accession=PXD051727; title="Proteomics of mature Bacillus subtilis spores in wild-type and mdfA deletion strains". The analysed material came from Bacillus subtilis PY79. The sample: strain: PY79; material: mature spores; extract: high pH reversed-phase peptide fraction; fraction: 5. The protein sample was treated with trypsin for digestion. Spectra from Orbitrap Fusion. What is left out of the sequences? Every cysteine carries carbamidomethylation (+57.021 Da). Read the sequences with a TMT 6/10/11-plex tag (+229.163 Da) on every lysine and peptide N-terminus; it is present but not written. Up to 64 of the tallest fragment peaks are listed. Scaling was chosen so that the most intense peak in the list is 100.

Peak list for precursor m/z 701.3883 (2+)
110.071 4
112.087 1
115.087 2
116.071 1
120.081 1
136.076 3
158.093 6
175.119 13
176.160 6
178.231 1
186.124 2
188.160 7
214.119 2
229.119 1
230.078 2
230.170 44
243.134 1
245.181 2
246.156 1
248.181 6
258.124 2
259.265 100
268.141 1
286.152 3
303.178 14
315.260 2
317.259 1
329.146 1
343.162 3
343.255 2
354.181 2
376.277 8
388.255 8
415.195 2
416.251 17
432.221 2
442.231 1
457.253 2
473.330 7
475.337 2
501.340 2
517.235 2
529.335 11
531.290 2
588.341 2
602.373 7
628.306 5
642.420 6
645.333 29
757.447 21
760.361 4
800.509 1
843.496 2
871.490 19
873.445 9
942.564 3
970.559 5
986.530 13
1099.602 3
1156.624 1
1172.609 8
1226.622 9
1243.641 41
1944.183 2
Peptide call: WILDNVEGAR, secure, 99%
Formula: C60[13C]4H101N16[15N]O18
Theoretical neutral mass: 1400.7615 Da
Mass error: +0.4 ppm
Bond coverage: 9 of 9
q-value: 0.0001
From protein: Glycerol kinase (glpK, P18157)
Position in protein: 142-151
Organism: Bacillus subtilis
Peak labels:
175.12  y_1
246.16  y_2
303.18  y_3
432.22  y_4
531.29  y_5
645.33  y_6
760.36  y_7
873.45  y_8
986.53  y_9
416.25  b_1
529.34  b_2
642.42  b_3
757.45  b_4
871.49  b_5
970.56  b_6
1099.60  b_7
1156.62  b_8
158.09  y_1-17
286.15  y_3-17
415.20  y_4-17
628.31  y_6-17
388.26  a_1
501.34  a_2
843.50  a_5
942.56  a_6
329.15  DNV internal
343.16  LDN internal
442.23  LDNV internal
112.09  imm. R-17
230.17  cleaved tag